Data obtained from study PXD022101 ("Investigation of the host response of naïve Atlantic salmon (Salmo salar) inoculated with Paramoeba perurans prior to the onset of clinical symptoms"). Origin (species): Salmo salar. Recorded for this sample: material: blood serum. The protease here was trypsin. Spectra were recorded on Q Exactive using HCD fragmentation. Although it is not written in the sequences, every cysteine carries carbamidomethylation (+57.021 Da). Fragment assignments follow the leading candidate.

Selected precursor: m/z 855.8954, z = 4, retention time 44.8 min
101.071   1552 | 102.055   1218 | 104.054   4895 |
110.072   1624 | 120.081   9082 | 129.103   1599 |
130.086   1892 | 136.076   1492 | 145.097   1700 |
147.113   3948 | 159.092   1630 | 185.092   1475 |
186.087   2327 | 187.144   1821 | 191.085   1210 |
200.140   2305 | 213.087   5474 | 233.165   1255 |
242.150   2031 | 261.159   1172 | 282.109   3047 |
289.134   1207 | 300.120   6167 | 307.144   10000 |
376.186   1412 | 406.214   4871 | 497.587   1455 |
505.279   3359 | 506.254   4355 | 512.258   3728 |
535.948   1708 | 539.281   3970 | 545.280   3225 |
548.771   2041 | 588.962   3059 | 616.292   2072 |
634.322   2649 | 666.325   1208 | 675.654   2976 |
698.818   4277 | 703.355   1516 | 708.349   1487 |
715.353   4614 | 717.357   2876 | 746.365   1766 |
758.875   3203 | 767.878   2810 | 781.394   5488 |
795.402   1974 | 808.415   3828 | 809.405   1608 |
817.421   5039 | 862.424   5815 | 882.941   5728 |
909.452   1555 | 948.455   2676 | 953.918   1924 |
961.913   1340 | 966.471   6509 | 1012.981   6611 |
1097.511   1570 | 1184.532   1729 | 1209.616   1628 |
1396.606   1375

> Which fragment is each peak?
y1 at 147.113 | y2 at 307.144 | y3 at 406.214 | y4 at 505.279 | y5 at 634.322 | y6 at 781.394 | y7 at 909.452 | y8 at 966.471 | y9 at 1097.511 | y10 at 1184.532 | y12 at 1396.606 | y12^2 at 698.818 | b5 at 616.292 | b6 at 715.353 | b7 at 862.424 | b9^2 at 548.771 | b10 at 1209.616 | b12^2 at 717.357 | b13^2 at 767.878 | b13^3 at 512.258 | b14^2 at 817.421 | b14^3 at 545.280 | b15^2 at 882.941 | b15^3 at 588.962 | b16^2 at 948.455 | b17^2 at 1012.981 | b17^3 at 675.654 | y1-18 at 129.103 | y1-17 at 130.086 | y2-18 at 289.134 | b12-18^2 at 708.349 | b13-18^2 at 758.875 | b14-18^2 at 808.415 | internal PD-28 at 185.092 | internal GQ at 186.087 | internal PD at 213.087 | internal PDS-18 at 282.109 | internal PDS at 300.120 | internal FEV at 376.186 | imm. Q at 101.071 | imm. E at 102.055 | imm. M at 104.054 | imm. H at 110.072 | imm. F at 120.081

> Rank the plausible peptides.
RDVMNVFPHISHTVMMEPDSMGQFEVVCK
ID confidence: 0.99

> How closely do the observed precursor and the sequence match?
Theoretical m/z = 855.8971, thus error = -2.0 ppm.